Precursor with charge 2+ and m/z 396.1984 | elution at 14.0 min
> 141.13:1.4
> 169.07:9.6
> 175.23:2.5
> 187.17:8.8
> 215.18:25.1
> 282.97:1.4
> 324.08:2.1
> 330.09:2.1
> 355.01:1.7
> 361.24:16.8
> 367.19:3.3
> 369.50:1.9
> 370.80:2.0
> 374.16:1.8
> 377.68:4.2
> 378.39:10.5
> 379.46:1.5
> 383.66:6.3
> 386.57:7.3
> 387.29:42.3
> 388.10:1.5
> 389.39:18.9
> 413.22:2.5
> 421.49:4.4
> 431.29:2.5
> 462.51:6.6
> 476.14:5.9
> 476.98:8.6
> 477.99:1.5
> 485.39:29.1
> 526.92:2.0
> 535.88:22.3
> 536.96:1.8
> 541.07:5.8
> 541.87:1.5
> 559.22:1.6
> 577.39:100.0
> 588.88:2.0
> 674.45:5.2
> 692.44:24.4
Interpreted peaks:
ion	m/z
y1 +R	175.23
y3 +SV	361.24
y4 +T	462.51
y5 +N(deam)	577.39
y6 +D	692.44
b2 +VD	215.18
b3 +N(deam)	330.09
b4 +T	431.29
y6-H2O	674.45
b4-H2O	413.22
a2	187.17
parent-H2O^2+	387.29
Rank 1: VDN(deam)TSVR, 99%
Mass error: +0.2 ppm; Explained intensity: 60%; Bond coverage: 5 of 6; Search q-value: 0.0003; Measured neutral mass: 790.382 Da; Order not fixed by the main ion series: S5-V6

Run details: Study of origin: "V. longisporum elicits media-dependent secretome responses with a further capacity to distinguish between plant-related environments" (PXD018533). The sample was sourced from Verticillium longisporum. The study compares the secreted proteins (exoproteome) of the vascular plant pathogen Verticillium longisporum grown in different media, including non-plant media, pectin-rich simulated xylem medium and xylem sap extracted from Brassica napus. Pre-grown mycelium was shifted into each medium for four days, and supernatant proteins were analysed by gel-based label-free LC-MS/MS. Experimental condition: strain: Vl43; material: culture supernatant (exoproteome); medium: simulated xylem medium; time: 4 days in test medium after 4 days pre-culture. Proteins were subjected to digestion with trypsin. MS instrument: LTQ Orbitrap Velos | fragmentation: CID. Expect fragment mass errors of up to 0.5 m/z.